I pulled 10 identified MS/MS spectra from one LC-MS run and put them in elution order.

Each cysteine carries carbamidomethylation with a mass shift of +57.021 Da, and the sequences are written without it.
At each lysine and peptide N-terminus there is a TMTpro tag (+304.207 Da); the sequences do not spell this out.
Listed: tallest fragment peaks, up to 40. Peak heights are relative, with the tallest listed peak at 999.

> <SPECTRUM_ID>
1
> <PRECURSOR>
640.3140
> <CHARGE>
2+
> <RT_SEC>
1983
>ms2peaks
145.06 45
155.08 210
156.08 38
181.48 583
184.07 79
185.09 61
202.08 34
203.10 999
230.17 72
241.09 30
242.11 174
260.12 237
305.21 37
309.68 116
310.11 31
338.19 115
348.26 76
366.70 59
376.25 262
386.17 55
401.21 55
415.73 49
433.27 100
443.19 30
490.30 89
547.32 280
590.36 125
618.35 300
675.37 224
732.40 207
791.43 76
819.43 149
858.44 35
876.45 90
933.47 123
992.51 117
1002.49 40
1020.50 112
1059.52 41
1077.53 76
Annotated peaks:
| m/z | ion |
|---|---|
| 203.10 | y2 |
| 618.35 | b5 |
| 547.32 | b4 |
| 376.25 | b1 |
| 260.12 | y3 |
| 675.37 | b6 |
| 155.08 | int GP |
| 732.40 | b7 |
| 242.11 | y3-H2O |
| 819.43 | b8 |
| 590.36 | a5 |
| 933.47 | b10 |
| 992.51 | a11 |
| 1020.50 | b11 |
| 433.27 | b2 |
| 876.45 | b9 |
| 490.30 | b3 |
| 184.07 | int GGS-H2O |
| 348.26 | a1 |
| 791.43 | a8 |
| 1077.53 | b12 |
| 185.09 | y2-H2O |
| 386.17 | y5-H2O |
| 145.06 | int GS |
| 1059.52 | b12-H2O |
| 1002.49 | b11-H2O |
| 305.21 | tag ion |
| 858.44 | b9-H2O |
| 202.08 | int GGS |
| 443.19 | y6-H2O |
Candidate: AGGGAGGSGGSGPS
Match probability: 0.99
Molecular formula: C44[13C]7H83N15[15N]2O21; Monoisotopic mass: 1278.6125 Da; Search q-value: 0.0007

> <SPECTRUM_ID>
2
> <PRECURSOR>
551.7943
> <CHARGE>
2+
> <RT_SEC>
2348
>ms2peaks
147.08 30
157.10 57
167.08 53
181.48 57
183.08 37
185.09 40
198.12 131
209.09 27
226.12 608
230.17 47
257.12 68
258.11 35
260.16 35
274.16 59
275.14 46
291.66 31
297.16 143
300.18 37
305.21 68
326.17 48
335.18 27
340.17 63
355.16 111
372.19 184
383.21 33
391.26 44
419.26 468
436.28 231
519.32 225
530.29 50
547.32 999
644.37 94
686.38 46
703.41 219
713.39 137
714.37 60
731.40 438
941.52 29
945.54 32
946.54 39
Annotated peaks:
| m/z | ion |
|---|---|
| 547.32 | b2 |
| 226.12 | int QP |
| 419.26 | b1 |
| 731.40 | b4 |
| 519.32 | a2 |
| 703.41 | a4 |
| 372.19 | y4 |
| 297.16 | int PQA |
| 713.39 | b4-H2O |
| 198.12 | int QP-CO |
| 355.16 | y4-NH3 |
| 644.37 | b3 |
| 257.12 | y3-H2O |
| 305.21 | tag ion |
| 714.37 | b4-NH3 |
| 157.10 | int PS-CO |
| 167.08 | int PS-H2O |
| 530.29 | b2-NH3 |
| 275.14 | y3 |
| 391.26 | a1 |
| 185.09 | int PS |
| 258.11 | y3-NH3 |
| 147.08 | y2 |
Candidate: NQPSPQAG
Match probability: 0.99
Molecular formula: C40[13C]7H76N12[15N]2O16; Monoisotopic mass: 1101.5739 Da; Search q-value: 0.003; From protein: Synaptojanin-1 (Synj1, Q8CHC4)

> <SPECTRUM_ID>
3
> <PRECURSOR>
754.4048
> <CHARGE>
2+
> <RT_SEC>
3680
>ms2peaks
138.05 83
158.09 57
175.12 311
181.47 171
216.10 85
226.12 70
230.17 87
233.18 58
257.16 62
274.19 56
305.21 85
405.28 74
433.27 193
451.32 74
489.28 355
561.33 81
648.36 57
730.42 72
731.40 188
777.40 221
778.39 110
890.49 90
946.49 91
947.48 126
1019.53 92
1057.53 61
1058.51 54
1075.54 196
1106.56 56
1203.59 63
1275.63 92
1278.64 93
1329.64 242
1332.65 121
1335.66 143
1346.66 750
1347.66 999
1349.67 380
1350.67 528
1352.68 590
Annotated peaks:
| m/z | ion |
|---|---|
| 489.28 | y4 |
| 175.12 | y1 |
| 777.40 | b4 |
| 1075.54 | y9 |
| 433.27 | b1 |
| 731.40 | y6 |
| 947.48 | y8 |
| 1019.53 | b6 |
| 890.49 | b5 |
| 305.21 | tag ion |
| 561.33 | b2 |
| 405.28 | a1 |
| 257.16 | y2-NH3 |
| 1057.53 | y9-H2O |
| 648.36 | b3 |
| 158.09 | y1-NH3 |
| 274.19 | y2 |
| 1106.56 | b7 |
| 1058.51 | y9-NH3 |
Candidate: QQSELQ[Deamidated]SQVR
Match probability: 0.99
Molecular formula: C56[13C]7H107N17[15N]2O23; Monoisotopic mass: 1506.7963 Da; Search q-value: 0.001

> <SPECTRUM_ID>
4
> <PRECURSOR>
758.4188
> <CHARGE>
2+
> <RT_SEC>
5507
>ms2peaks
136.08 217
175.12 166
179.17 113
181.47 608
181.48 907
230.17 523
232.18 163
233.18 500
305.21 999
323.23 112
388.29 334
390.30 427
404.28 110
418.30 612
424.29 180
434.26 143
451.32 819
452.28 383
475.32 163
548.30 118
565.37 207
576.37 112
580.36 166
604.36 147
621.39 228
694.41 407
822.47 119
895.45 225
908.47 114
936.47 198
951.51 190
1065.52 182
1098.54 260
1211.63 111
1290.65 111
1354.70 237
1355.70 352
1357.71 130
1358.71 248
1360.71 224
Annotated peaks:
| m/z | ion |
|---|---|
| 305.21 | tag ion |
| 451.32 | y1 |
| 418.30 | b1 |
| 390.30 | a1 |
| 694.41 | y3 |
| 1098.54 | y6 |
| 895.45 | y4-NH3 |
| 936.47 | b5 |
| 1065.52 | b6 |
| 580.36 | y2 |
| 475.32 | b2 |
| 604.36 | b3 |
| 576.37 | a3 |
Candidate: LGEW[Dioxidation]NEK
Match probability: 0.90
Molecular formula: C55[13C]14H108N12[15N]4O21; Monoisotopic mass: 1514.8226 Da; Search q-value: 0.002

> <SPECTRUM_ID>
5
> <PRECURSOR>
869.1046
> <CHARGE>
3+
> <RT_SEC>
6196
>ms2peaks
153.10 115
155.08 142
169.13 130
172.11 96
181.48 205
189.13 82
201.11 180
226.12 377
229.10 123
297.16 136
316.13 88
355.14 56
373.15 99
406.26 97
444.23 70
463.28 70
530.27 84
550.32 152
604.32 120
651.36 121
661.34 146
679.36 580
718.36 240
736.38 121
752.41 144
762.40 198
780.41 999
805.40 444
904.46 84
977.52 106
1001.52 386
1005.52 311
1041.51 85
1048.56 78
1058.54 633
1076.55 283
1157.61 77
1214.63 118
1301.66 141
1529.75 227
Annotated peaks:
| m/z | ion |
|---|---|
| 780.41 | b5 |
| 1058.54 | y12 |
| 679.36 | b4 |
| 805.40 | y9 |
| 1001.52 | y11 |
| 226.12 | int PQ |
| 1005.52 | b7 |
| 1076.55 | b8 |
| 718.36 | y8 |
| 1529.75 | y17 |
| 762.40 | b5-H2O |
| 201.11 | int PM-CO |
| 550.32 | b3 |
| 661.34 | y7 |
| 752.41 | a5 |
| 155.08 | int GP |
| 1301.66 | y15 |
| 297.16 | int PQA |
| 229.10 | int PM |
| 651.36 | a4 |
| 604.32 | y6 |
| 1214.63 | y14 |
| 977.52 | a7 |
| 373.15 | int PMSG |
| 406.26 | b1 |
| 172.11 | y1-NH3 |
| 316.13 | int PMS |
| 1041.51 | y12-NH3 |
| 904.46 | y10 |
| 189.13 | y1 |
| 1048.56 | a8 |
| 1157.61 | y13 |
| 463.28 | b2 |
Candidate: TGSETPQAPMSGVGPVSGGPGGFGR[Methyl]
Match probability: 0.90
Molecular formula: C105[13C]7H178N30[15N]2O37S; Monoisotopic mass: 2604.2927 Da

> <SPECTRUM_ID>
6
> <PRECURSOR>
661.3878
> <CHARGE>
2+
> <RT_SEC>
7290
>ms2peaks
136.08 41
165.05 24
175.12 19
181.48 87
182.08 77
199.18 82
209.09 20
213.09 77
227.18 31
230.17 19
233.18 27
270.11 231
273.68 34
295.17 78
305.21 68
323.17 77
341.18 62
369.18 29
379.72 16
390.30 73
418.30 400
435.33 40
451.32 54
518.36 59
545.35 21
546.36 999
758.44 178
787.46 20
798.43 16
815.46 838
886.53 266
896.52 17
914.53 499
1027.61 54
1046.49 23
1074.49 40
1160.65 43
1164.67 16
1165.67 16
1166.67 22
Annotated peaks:
| m/z | ion |
|---|---|
| 546.36 | b2 |
| 815.46 | b5 |
| 914.53 | b6 |
| 418.30 | b1 |
| 886.53 | a6 |
| 270.11 | int PDG |
| 758.44 | b4 |
| 199.18 | int IL-CO |
| 295.17 | y2 |
| 213.09 | int PD |
| 182.08 | y1 |
| 390.30 | a1 |
| 305.21 | tag ion |
| 518.36 | a2 |
| 1027.61 | b7 |
| 136.08 | imm(Y) |
| 227.18 | int IL |
| 369.18 | int PDGV |
| 787.46 | a5 |
| 896.52 | b6-H2O |
| 798.43 | b5-NH3 |
Candidate: LQPDGVILY
Match probability: 0.99
Molecular formula: C56[13C]7H101N11[15N]2O17; Monoisotopic mass: 1320.7614 Da; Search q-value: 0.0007

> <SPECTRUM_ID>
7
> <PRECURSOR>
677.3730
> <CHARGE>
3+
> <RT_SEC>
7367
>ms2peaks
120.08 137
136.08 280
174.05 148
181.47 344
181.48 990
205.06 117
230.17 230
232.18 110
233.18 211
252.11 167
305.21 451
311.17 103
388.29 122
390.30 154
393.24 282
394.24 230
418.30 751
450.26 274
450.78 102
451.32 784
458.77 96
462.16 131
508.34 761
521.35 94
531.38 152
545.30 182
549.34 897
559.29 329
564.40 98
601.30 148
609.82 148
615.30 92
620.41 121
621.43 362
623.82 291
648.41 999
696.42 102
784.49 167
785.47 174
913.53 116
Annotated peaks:
| m/z | ion |
|---|---|
| 648.41 | b3 |
| 549.34 | b2 |
| 451.32 | y1 |
| 508.34 | y2 |
| 418.30 | b1 |
| 305.21 | tag ion |
| 621.43 | y3 |
| 559.29 | b6^2 |
| 623.82 | b7^2 |
| 393.24 | b4^2 |
| 136.08 | imm(Y) |
| 450.26 | b5^2 |
| 785.47 | b4 |
| 252.11 | int HN |
| 784.49 | y4 |
| 390.30 | a1 |
| 462.16 | int NW[Dioxidation]E |
| 620.41 | a3 |
| 913.53 | y5 |
| 521.35 | a2 |
| 615.30 | b7-NH3^2 |
Candidate: LMVHNW[Dioxidation]EYLGK
Match probability: 0.90
Molecular formula: C81[13C]14H146N18[15N]4O24S; Monoisotopic mass: 2029.0952 Da; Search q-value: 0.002

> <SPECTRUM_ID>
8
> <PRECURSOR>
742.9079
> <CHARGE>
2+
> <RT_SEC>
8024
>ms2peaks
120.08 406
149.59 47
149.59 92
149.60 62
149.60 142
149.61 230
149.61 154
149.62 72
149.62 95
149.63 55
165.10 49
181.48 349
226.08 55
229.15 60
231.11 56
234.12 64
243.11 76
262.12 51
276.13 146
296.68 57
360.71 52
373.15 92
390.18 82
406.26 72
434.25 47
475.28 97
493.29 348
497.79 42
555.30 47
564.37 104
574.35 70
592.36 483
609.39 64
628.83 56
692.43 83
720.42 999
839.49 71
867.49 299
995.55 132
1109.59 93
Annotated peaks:
| m/z | ion |
|---|---|
| 720.42 | b4 |
| 592.36 | b3 |
| 120.08 | imm(F) |
| 493.29 | b2 |
| 867.49 | b5 |
| 276.13 | int QF |
| 995.55 | b6 |
| 564.37 | a3 |
| 475.28 | b2-H2O |
| 1109.59 | b7 |
| 692.43 | a4 |
| 390.18 | int FQN |
| 243.11 | int QN |
| 406.26 | b1 |
| 839.49 | a5 |
| 574.35 | b3-H2O |
| 234.12 | int NF-CO |
| 229.15 | y2 |
| 262.12 | int NF |
Candidate: TSVQFQNFLP
Match probability: 0.99
Molecular formula: C63[13C]7H106N14[15N]2O19; Monoisotopic mass: 1483.7996 Da; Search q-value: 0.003; From protein: AP-2 complex subunit alpha-1 (Ap2a1, P17426)

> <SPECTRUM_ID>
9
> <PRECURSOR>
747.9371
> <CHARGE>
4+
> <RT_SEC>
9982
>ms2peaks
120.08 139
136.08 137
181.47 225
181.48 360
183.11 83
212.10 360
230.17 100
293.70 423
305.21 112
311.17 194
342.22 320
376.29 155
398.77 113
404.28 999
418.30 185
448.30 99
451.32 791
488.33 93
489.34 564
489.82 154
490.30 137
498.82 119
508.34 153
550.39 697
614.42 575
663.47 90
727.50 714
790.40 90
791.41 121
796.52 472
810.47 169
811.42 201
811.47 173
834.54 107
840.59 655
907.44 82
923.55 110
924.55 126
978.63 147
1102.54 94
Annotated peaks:
| m/z | ion |
|---|---|
| 404.28 | b1 |
| 451.32 | y1 |
| 727.50 | b4 |
| 550.39 | y2 |
| 840.59 | b5 |
| 614.42 | b3 |
| 212.10 | int PN |
| 311.17 | int PNV |
| 376.29 | a1 |
| 305.21 | tag ion |
| 834.54 | y5 |
| 663.47 | y3 |
Candidate: VPLLLPNVSALESQIEM[Oxidation]GNIVK
Match probability: 0.85
Molecular formula: C122[13C]14H232N28[15N]4O39S; Monoisotopic mass: 2987.7226 Da; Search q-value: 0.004; From protein: Reticulon-4 (Rtn4, Q99P72)

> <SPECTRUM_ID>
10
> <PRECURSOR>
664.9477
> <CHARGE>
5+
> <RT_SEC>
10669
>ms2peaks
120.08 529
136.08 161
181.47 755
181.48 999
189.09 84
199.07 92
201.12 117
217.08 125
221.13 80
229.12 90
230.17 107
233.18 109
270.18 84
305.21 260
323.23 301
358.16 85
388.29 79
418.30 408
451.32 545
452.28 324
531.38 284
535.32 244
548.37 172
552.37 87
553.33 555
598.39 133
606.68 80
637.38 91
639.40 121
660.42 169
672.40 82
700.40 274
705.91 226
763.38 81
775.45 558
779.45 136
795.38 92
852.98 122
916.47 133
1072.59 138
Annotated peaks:
| m/z | ion |
|---|---|
| 775.45 | b4 |
| 451.32 | y1 |
| 418.30 | b1 |
| 531.38 | b2 |
| 305.21 | tag ion |
| 660.42 | b3 |
| 136.08 | imm(Y) |
| 1072.59 | b7-H2O |
| 639.40 | y3 |
| 552.37 | y2 |
| 358.16 | int LED |
| 270.18 | int LGV |
Candidate: ILEDLDSLGVLVCYM[Oxidation]HNHNHSTK at M+1
Match probability: 0.85
Molecular formula: C132[13C]14H233N35[15N]4O44S2; Monoisotopic mass: 3318.6986 Da; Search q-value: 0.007; From protein: Acyl-coenzyme A thioesterase 9, mitochondrial (Acot9, Q9R0X4)

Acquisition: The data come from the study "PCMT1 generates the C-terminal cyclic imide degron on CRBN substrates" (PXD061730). The study's record names Homo sapiens and Mus musculus. Sample conditions: run type: fraction series; material: hippocampus; tmt channels: wild type and Crbn knockout mice (4 each); fraction: 7. Enzymatic digestion was performed using trypsin. Recorded with HCD fragmentation (instrument: Orbitrap Eclipse).